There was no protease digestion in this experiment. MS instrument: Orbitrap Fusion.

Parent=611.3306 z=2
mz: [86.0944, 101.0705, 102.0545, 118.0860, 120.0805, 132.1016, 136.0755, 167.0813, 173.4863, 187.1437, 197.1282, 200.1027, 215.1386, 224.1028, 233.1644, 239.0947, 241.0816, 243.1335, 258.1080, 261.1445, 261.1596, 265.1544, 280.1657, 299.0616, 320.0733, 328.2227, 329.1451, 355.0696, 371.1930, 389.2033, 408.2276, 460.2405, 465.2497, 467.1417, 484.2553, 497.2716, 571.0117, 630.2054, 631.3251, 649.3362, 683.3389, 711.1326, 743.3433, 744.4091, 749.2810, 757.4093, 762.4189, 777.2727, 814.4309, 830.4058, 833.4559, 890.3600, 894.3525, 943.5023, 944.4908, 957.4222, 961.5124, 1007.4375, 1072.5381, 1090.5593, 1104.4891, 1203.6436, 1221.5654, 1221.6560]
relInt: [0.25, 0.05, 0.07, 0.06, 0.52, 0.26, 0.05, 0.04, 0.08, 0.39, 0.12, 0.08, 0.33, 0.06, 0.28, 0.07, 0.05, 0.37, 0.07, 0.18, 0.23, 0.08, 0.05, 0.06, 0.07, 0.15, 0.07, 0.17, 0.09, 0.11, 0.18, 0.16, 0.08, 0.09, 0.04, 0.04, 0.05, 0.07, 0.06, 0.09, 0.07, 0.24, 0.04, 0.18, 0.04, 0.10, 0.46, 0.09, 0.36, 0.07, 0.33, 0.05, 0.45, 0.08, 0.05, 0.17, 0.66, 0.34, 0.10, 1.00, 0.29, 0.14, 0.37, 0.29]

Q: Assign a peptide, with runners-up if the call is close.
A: FLFGPSLAQEL
Probability correct: 99%
Next best: none close

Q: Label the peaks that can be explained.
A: 86.09 -> immonium L/I; 101.07 -> immonium Q; 102.05 -> immonium E; 120.08 -> immonium F; 132.10 -> y1; 200.10 -> internal AQ; 233.16 -> a2; 243.13 -> y2-18; 258.11 -> internal QE; 261.14 -> y2; 261.16 -> b2; 329.15 -> internal AQE; 371.19 -> y3-18; 389.20 -> y3; 408.23 -> b3; 460.24 -> y4; 465.25 -> b4; 497.27 -> internal PSLAQ; 631.33 -> b6-18; 649.34 -> b6; 744.41 -> b7-18; 757.41 -> y7; 762.42 -> b7; 814.43 -> y8; 833.46 -> b8; 943.50 -> b9-18; 944.49 -> b9-17; 961.51 -> b9; 1072.54 -> b10-18; 1090.56 -> b10; 1221.66 -> p

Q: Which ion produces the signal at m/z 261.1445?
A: That's y2 at m/z 261.1445, in other words the last 2 residues (EL), charge 1+.

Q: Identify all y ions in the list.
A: y1, y2, y3, y4, y7 and y8.

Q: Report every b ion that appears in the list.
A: b2, b3, b4, b6, b7, b8, b9 and b10.

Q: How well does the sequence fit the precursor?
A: The calculated m/z equals 611.3293; accordingly, the error equals +2.1 ppm.